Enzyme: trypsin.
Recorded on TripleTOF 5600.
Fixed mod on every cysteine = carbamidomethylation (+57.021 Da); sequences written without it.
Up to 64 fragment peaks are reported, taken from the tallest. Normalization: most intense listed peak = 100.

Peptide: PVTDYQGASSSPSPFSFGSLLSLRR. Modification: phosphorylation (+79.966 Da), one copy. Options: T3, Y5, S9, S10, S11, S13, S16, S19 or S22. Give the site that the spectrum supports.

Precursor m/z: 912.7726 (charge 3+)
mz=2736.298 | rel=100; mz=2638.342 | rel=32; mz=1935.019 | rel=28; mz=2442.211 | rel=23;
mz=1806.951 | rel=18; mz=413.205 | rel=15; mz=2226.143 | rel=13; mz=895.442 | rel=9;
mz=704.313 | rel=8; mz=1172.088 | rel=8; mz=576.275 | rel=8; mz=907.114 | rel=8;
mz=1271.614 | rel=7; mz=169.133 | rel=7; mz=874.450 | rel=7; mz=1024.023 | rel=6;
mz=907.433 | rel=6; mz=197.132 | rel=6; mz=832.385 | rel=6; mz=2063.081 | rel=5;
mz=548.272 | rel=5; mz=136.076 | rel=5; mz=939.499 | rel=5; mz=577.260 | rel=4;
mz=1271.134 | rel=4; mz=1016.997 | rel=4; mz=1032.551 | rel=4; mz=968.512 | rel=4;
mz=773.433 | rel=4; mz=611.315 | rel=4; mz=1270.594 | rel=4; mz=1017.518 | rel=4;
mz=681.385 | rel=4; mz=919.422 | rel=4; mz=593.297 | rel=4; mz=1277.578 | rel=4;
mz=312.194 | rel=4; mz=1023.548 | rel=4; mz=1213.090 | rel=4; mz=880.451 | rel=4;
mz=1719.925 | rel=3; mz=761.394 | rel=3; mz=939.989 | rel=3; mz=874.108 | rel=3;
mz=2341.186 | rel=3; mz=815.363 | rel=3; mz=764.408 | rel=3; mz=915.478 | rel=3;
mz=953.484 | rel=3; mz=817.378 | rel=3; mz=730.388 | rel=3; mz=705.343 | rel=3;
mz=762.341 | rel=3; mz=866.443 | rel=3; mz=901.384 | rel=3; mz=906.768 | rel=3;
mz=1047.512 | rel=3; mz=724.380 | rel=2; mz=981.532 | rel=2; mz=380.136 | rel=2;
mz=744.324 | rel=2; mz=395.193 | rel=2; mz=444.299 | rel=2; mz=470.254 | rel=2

With the modification on S22 there is a fit to y4 at 611.315 and y5 at 724.380; with it on S19 there is not. S22 accounts for y4 at 611.315, y5 at 724.380 and y8 at 981.532, which S16 cannot do. The evidence from y4 at 611.315, y12 2+ at 730.388 and b13 at 1277.578 fits S22 and not S13. The modification is placed on S22, which gives PVTDYQGASSSPSPFSFGSLLS(ph)LRR.

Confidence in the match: 0.90
Alternative assignments: PVTDYQGASSSPSPFSFGS(ph)LLSLRR (0.10)
Peak identities (best match):
136.08  imm Y
169.13  a2
197.13  b2
395.19  b4-H2O
413.21  b4
444.30  y3
548.27  a5
576.28  b5
593.30  y4-H2O
611.32  y4
681.39  y12-H3PO4 2+
704.31  b6
724.38  y5
730.39  y12 2+
744.32  b7-NH3
773.43  y14-H3PO4 2+
815.36  b8-NH3
832.39  b8
906.77  precursor-H2O 3+
907.11  precursor-NH3 3+
919.42  b9
939.50  y18-H3PO4 2+
981.53  y8
1017.00  y19 2+
1270.59  y23 2+
1271.13  y24-H3PO4 2+
1277.58  b13
1719.93  y16-H3PO4
1806.95  y17-H3PO4
1935.02  y19-H3PO4
2063.08  y20-H3PO4
2226.14  y21-H3PO4
2341.19  y22-H3PO4
2442.21  y23-H3PO4